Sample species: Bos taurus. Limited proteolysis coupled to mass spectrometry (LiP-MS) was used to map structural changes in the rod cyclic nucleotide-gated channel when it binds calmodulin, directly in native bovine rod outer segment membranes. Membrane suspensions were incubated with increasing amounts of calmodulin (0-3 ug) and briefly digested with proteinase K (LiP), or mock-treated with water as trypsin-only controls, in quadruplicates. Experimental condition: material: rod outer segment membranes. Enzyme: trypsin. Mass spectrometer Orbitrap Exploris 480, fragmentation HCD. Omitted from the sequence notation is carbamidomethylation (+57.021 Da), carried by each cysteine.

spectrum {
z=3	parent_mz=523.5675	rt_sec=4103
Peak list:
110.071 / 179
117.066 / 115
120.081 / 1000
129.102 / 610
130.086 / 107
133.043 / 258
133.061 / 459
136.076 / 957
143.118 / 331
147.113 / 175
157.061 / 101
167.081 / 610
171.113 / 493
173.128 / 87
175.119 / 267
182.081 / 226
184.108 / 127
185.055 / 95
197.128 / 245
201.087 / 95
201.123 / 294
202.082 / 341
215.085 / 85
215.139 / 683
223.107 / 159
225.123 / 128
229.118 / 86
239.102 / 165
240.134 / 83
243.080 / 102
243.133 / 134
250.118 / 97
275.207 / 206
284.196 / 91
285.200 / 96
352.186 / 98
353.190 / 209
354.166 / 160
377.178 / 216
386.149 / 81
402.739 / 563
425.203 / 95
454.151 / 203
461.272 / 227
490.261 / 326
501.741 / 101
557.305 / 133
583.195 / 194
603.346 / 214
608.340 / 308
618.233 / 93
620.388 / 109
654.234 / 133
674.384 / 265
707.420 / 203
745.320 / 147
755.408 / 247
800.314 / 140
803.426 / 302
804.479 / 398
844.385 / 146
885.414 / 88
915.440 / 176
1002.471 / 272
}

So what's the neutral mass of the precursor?
With 1.00728 as the proton mass, (m/z − 1.00728) × 3 = 1567.681 Da.

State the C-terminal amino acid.
Lysine, symbol K.

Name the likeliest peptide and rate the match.
1. QMGSYSCFFGEKK [confident]

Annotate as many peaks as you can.
Imm-F at 120.08; y1-H2O at 129.10; y1-NH3 at 130.09; Imm-C(cam) at 133.04; Imm-Y at 136.08; y1 at 147.11; b2-NH3 at 243.08; y2 at 275.21; b4-H2O at 386.15; y4 at 461.27; y8++ at 501.74; y5 at 608.34; y6 at 755.41; y7 at 915.44; y8 at 1002.47

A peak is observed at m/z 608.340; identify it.
The peak at m/z 608.340 is assigned to y5, which represents the last 5 residues (FGEKK), charge 1+.

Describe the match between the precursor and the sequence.
Theoretical m/z 523.5673; mass error +0.5 ppm.